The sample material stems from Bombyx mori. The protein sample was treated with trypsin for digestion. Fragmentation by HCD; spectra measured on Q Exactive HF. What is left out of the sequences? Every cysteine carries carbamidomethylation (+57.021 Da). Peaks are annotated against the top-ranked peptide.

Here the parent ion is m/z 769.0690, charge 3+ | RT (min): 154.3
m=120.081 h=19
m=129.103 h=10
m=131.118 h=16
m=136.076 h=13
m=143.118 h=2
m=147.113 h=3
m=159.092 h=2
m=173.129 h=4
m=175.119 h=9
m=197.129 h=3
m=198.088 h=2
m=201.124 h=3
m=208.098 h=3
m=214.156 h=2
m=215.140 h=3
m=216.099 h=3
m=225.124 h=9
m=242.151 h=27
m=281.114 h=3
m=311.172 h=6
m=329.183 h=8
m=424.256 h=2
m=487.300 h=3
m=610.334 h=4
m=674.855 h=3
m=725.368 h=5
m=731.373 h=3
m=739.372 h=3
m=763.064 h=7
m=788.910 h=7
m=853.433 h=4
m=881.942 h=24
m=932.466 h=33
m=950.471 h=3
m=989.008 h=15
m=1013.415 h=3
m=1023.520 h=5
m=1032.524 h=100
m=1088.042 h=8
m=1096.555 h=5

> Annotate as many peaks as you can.
175.119 = y1 +R; 487.300 = y4 +QAL; 950.471 = y8; 610.334 = y10²⁺ +IR; 674.855 = y11²⁺ +E; 739.372 = y12²⁺ +E; 788.910 = y13²⁺ +V; 853.433 = y14²⁺ +E; 881.942 = y15²⁺ +G; 932.466 = y16²⁺ +T; 989.008 = y17²⁺ +L; 1032.524 = y18²⁺ +S; 1096.555 = y19²⁺ +Q; 731.373 = y19³⁺; 242.151 = b2 +IQ; 329.183 = b3 +S; 1023.520 = y18-H2O²⁺; 1088.042 = y19-NH3²⁺; 225.124 = b2-NH3; 311.172 = b3-H2O; 424.256 = b4-H2O; 214.156 = a2; 763.064 = prec-H2O³⁺; 173.129 = internal SL-CO; 197.129 = internal LT-H2O; 198.088 = internal QS-H2O; 201.124 = internal SL; 215.140 = internal LT; 216.099 = internal QS; 136.076 = immonium Y

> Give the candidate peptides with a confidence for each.
- IQSLTGEVEEIRGNYEQALR, probability 99%